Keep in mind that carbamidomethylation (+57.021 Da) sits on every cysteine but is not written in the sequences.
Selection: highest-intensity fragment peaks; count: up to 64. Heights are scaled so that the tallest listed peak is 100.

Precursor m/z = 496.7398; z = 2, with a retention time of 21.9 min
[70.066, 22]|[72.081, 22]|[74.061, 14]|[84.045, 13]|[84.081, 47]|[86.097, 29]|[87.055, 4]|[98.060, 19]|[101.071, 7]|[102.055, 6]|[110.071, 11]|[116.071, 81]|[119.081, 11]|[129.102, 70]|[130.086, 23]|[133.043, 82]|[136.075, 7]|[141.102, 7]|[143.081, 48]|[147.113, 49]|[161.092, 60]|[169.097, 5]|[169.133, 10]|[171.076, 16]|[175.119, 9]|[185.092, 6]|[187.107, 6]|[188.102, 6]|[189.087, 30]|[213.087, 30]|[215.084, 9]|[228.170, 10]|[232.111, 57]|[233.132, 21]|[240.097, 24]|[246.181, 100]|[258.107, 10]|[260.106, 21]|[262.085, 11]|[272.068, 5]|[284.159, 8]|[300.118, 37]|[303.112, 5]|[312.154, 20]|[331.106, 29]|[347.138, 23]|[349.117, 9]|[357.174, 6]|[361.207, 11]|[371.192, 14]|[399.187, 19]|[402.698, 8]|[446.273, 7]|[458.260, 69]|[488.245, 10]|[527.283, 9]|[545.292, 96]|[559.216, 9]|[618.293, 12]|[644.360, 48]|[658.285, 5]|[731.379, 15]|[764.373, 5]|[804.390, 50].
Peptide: STCVSPDVK, very strong, 99%
Mods: only the fixed ones
Calculated mass: 991.4644 Da
Error: +0.6 ppm
Explained intensity: 72%
Protein: Translocon-associated protein subunit delta (MEDL_66178, A0A8S3VLV0)
Termini: one end was not made by the enzyme
Ions assigned:
Imm-P: 70.066
Imm-V: 72.081
Imm-T: 74.061
Imm-K-NH3: 84.081
y1-H2O: 129.102
y1-NH3: 130.086
Imm-C(cam): 133.043
y1: 147.113
a2: 161.092
int VS-H2O: 169.097
b2-H2O: 171.076
int SP: 185.092
int VS: 187.107
b2: 189.087
int PD: 213.087
y2-H2O: 228.170
int CV-CO: 232.111
y2: 246.181
int CV: 260.106
int TC: 262.085
int VSP: 284.159
int SPD: 300.118
int PDV: 312.154
b3-H2O: 331.106
int CVS: 347.138
b3: 349.117
y3: 361.207
int VSPD: 399.187
y7(2+): 402.698
y4: 458.260
y5-H2O: 527.283
y5: 545.292
y6: 644.360
y7: 804.390

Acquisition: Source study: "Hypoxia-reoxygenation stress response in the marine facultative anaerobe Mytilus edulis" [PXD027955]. The sample was sourced from Mytilus edulis. Experimental condition: material: digestive gland mitochondria; extract: phosphoprotein enrichment; treatment: hypoxia-reoxygenation (10 min anoxia, 15 min reoxygenation). Enzymatic digestion was performed using trypsin. MS instrument: Q Exactive.